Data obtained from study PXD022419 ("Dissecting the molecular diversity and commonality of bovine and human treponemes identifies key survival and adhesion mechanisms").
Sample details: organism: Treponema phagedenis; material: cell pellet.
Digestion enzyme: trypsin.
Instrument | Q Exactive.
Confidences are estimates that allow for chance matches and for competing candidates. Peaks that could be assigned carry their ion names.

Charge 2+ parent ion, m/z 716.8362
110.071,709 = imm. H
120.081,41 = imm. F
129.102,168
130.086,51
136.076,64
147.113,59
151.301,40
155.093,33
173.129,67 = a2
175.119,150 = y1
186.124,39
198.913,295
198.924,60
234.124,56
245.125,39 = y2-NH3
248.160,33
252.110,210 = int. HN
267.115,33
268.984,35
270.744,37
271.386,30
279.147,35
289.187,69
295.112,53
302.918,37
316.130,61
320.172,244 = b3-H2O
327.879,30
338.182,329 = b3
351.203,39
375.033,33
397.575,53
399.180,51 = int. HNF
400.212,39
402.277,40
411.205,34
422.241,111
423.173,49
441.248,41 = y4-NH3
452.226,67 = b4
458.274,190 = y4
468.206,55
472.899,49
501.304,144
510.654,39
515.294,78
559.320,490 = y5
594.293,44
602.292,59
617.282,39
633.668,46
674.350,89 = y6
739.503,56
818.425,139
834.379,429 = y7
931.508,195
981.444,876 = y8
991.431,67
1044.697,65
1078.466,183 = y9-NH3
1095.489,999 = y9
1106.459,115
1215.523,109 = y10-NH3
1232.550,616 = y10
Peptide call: SIHNFC(cam)DTPVSR
Conf.: 99%
Mods: carbamidomethylation on C6
Molecular formula: C60H93N19O20S
Error: +0.9 ppm
Intensity explained: 67%
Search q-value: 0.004
Protein: DNA topoisomerase 1 (topA, A0AAE6ISX4)
Residues the ladder does not order: S1-I2, P9-S11